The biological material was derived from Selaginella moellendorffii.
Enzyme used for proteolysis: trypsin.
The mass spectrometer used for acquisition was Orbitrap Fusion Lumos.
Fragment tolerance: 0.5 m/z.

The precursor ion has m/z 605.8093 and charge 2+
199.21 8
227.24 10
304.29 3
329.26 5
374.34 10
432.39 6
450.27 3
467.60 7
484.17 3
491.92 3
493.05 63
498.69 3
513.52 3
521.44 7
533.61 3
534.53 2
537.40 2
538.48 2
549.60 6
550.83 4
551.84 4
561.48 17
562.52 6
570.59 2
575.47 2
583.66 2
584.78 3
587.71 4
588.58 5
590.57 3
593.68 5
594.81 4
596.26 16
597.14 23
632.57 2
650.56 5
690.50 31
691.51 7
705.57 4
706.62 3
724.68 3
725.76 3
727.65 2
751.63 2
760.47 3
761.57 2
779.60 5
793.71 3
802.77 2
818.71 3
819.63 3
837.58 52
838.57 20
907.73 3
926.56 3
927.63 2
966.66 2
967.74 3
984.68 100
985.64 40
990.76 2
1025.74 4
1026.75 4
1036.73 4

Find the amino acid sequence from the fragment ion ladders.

The precursor m/z of 605.8093 at charge 2+ translates to a neutral mass of 1209.604 Da.

Stepping through the y ions from the C-terminus, beginning from water plus a proton (19.018):
y2 304.29: +285.27 = a gap that fits E + R, or V + W (order open)
y3 432.39: +128.10 = K/Q
y4 561.48: +129.09 = E
y5 690.50: +129.02 = E
y6 837.58: +147.08 = F
y7 984.68: +147.10 = F
From the last y ion up to MH+: 225.93 = a gap that fits E + P, or L/I + L/I (order open)

Reading from the N-terminal end, the b series starts at a proton (1.007):
b2 227.24: +226.23 = a gap that fits E + P, or L/I + L/I (order open)
b3 374.34: +147.10 = F
b4 521.44: +147.10 = F
b5 650.56: +129.12 = E
b6 779.60: +129.04 = E
b7 907.73: +128.13 = K/Q
b8 1036.73: +129.00 = E
What is left from the last b ion to MH+ less water: 155.87 = R

Combined: [226.23]FFEE(K/Q)ER. These steps give only the mass of each gap.

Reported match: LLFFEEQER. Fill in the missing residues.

226.23: LL, 226.168 by calculation
The whole peptide comes to 1209.603 Da, against 1209.604 measured.

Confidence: firm, 99%
Ion assignments: [(984.68, "y7"), (493.05, "y7++"), (837.58, "y6"), (985.64, "y7 isotope"), (690.50, "y5"), (597.14, "p-H2O++"), (838.57, "y6 isotope"), (561.48, "y4"), (374.34, "b3"), (227.24, "b2"), (691.51, "y5 isotope"), (521.44, "b4"), (562.52, "y4 isotope"), (432.39, "y3"), (650.56, "b5"), (779.60, "b6"), (1036.73, "b8"), (907.73, "b7"), (819.63, "y6-H2O"), (304.29, "y2"), (966.66, "y7-H2O"), (632.57, "b5-H2O"), (751.63, "a6")]